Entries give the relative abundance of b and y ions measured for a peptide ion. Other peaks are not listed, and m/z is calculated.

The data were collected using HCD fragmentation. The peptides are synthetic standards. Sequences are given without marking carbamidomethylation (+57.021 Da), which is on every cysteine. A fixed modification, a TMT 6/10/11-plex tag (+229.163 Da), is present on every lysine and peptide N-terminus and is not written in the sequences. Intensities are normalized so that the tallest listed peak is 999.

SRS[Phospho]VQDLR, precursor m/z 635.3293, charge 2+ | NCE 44
175.119 320 y1
288.203 999 y2
317.202 30 b1
403.230 20 y3
473.303 60 b2
491.731 10 b6 2+
531.289 20 y4
630.357 30 y5

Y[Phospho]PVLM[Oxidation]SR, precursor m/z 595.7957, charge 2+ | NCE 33
175.119 490 y1
262.151 390 y2
409.186 140 y3
473.200 989 b1
669.321 599 b3
718.392 480 y6
782.405 999 b4
929.440 190 b5
1016.473 110 b6

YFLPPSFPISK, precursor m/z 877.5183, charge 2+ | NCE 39
376.276 140 y1
393.234 619 b1
410.760 10 y5 2+
463.308 250 y2
502.803 20 y7 2+
540.302 999 b2
551.329 180 y8 2+
576.392 30 y3
653.386 579 b3
673.445 519 y4
750.439 20 b4
820.513 90 y5
907.545 80 y6
934.524 20 b6
1004.598 150 y7
1081.592 10 b7
1101.651 400 y8
1214.735 20 y9
1361.803 10 y10

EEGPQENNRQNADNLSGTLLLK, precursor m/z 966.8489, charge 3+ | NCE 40
359.213 529 b1
376.276 999 y1
488.255 559 b2
489.360 609 y2
545.277 380 b3
602.444 430 y3
642.330 170 b4
706.342 50 b10 2+
715.528 180 y4
763.363 80 b11 2+
770.388 280 b5
798.882 50 b12 2+
816.576 90 y5
856.395 569 b13 2+
873.597 170 y6
899.431 250 b6
913.417 330 b14 2+
960.629 280 y7
969.959 110 b15 2+
1000.558 50 y16 2+
1013.474 200 b7
1041.986 100 b17 2+
1073.713 40 y8
1092.509 210 b18 2+
1127.517 130 b8
1149.051 110 b19 2+
1177.635 40 y19 2+
1187.756 150 y9
1205.593 50 b20 2+
1283.618 40 b9
1302.783 50 y10

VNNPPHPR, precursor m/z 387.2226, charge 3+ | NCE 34
175.119 190 y1
205.119 80 y3 2+
253.645 170 y4 2+
272.172 519 y2
302.172 290 y5 2+
329.239 310 b1
409.231 230 y3
443.282 679 b2
506.283 999 y4
557.324 719 b3
603.336 190 y5

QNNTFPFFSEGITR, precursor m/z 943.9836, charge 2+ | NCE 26
175.119 300 y1
276.167 70 y2
358.229 559 b1
446.272 649 y4
472.272 190 b2
575.315 40 y5
586.315 260 b3
662.347 140 y6
687.362 390 b4
834.431 999 b5
1053.536 839 y9
1200.605 300 y10
1225.620 170 b8
1301.652 160 y11
1312.652 70 b9
1441.695 320 b10
1498.716 70 b11
1529.738 280 y13
1611.800 60 b12

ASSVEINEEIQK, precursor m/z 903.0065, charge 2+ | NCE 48
301.207 679 b1
376.276 420 y1
388.239 649 b2
475.271 999 b3
504.334 230 y2
574.340 470 b4
617.418 90 y3
703.382 799 b5
746.461 30 y4
816.466 120 b6
930.509 100 b7
989.547 20 y6
1059.552 60 b8
1188.595 30 b9